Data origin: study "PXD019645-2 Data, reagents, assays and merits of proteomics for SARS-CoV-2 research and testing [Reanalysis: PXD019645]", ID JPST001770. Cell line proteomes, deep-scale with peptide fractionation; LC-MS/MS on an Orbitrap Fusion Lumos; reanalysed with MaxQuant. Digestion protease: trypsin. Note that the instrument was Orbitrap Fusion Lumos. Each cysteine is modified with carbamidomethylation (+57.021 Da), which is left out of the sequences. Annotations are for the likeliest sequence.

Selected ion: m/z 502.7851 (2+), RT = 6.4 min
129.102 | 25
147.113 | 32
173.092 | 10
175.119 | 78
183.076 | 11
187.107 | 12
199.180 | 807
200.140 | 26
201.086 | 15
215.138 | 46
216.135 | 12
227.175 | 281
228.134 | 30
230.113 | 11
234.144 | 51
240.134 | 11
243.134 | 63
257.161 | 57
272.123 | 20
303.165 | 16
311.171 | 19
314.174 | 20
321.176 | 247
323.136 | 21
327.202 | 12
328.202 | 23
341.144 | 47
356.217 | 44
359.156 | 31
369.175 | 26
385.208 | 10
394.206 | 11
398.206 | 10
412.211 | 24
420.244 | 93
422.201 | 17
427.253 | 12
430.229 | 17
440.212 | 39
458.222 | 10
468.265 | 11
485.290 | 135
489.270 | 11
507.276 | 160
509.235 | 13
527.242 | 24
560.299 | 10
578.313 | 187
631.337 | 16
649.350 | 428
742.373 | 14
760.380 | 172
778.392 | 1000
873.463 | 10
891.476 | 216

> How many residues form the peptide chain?
The peptide is 10 residues long.

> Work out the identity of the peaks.
129.102 is y1-18, 147.113 is y1, 173.092 is internal EA-28, 183.076 is internal EA-18, 187.107 is internal SV, 199.180 is a2, 201.086 is internal EA, 215.138 is internal LE-28, 216.135 is y2-18, 227.175 is b2, 230.113 is internal AAS, 234.144 is y2, 243.134 is internal LE, 272.123 is internal EAA, 303.165 is y3-18, 321.176 is y3, 356.217 is b3, 359.156 is internal EAAS, 385.208 is internal LEAA, 420.244 is y4, 427.253 is b4, 489.270 is y5-18, 507.276 is y5, 560.299 is y6-18, 578.313 is y6, 631.337 is y7-18, 649.350 is y7, 760.380 is y8-18, 778.392 is y8, 873.463 is y9-18, 891.476 is y9

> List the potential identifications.
1) LLEAASVSSK, confident, 99%

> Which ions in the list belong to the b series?
b2, b3 and b4.

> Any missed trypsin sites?
No site was missed.

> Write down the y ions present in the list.
y1, y2, y3, y4, y5, y6, y7, y8 and y9.